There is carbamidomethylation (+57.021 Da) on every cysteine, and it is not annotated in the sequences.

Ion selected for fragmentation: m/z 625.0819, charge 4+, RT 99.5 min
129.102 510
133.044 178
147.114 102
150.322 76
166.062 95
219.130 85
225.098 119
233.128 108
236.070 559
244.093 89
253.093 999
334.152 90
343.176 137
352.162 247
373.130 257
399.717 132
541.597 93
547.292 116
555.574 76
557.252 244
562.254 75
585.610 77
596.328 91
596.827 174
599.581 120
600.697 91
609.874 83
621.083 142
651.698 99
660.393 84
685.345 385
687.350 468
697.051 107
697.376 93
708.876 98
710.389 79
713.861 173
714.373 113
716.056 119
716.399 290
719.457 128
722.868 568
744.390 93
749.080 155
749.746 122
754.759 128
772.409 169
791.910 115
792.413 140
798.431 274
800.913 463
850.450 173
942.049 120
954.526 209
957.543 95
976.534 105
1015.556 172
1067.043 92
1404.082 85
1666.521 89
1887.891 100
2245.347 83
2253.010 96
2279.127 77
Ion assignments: imm. C(cam) 133.044; a2 225.098; y2 236.070; b2 253.093; b3-H2O 334.152; y6^2 343.176; b3 352.162; y3 373.130; y7^2 399.717; y5 557.252; y23^4 596.328; y6 685.345; b13^2 687.350; y20^3 697.051; b14-H2O^2 713.861; y21^3 716.056; b14^2 722.868; y22^3 749.080; b22^3 754.759; b15^2 772.409; b16-H2O^2 791.910; b16-H2O^2 13C 792.413; y7 798.431; b16^2 800.913; b17^2 850.450; y9 954.526; y19^2 976.534
Peptide: DHVGHGLDRITTAAVGVLKAIHCG, probability 0.99
Formula: C107H177N35O32S
Calculated mass: 2496.3020 Da
Mass error: -1.4 ppm
Cleavages seen: 14 of 23
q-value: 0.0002
Precursor neutral mass: 2496.298 Da
Order not fixed by the main ion series: G6-A13, A20-I21, C23-G24

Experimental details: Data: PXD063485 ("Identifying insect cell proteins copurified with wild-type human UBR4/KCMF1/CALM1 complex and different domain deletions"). Taxon: Trichoplusia ni. Experimental condition: strain: High Five cells; material: purified recombinant human UBR4/KCMF1/CALM1 complex with copurified insect proteins; extract: HisTrap affinity and size-exclusion purification. Cleavage enzyme: Asp-N. Which instrument and fragmentation? Orbitrap Exploris 480 and HCD.